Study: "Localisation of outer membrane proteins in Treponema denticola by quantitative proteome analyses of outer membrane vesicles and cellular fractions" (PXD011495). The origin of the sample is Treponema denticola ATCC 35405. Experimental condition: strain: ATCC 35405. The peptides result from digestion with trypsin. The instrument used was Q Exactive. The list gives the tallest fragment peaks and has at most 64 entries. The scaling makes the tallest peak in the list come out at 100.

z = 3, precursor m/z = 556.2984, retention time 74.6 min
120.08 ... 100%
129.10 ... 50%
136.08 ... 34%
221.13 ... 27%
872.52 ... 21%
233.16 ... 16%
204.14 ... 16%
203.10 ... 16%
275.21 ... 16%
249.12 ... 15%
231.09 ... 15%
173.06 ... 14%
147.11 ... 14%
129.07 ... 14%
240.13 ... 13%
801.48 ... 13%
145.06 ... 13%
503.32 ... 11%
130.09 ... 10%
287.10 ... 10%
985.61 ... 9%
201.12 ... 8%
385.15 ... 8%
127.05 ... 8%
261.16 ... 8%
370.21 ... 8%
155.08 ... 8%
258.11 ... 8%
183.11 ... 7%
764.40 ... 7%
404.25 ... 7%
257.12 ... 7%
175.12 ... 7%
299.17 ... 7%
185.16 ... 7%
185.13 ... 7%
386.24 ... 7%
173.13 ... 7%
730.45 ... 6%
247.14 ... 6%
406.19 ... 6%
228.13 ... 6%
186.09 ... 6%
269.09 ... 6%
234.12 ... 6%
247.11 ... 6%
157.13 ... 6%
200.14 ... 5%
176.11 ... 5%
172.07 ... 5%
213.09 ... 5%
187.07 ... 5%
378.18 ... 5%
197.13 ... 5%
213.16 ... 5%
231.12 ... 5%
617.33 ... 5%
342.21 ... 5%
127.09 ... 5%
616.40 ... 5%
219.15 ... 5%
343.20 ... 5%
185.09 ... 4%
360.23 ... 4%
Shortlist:
1. DGNFTFLAANIVEKK | 99%
Formula: C76H119N19O23
Calculated monoisotopic mass: 1665.8726 Da
Intensity explained: 47%
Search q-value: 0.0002
Organism: Treponema denticola
Observed mass: 1665.873 Da
Explained peaks: Imm-F (120.08) | y1-H2O (129.10) | y1-NH3 (130.09) | a2 (145.06) | y1 (147.11) | b2 (173.06) | int AAN (257.12) | b3-H2O (269.09) | y2 (275.21) | b3 (287.10) | int ANI (299.17) | int LAAN (370.21) | y3-H2O (386.24) | y3 (404.25) | y4 (503.32) | y5 (616.40) | y6 (730.45) | y7 (801.48) | y8 (872.52) | y9 (985.61)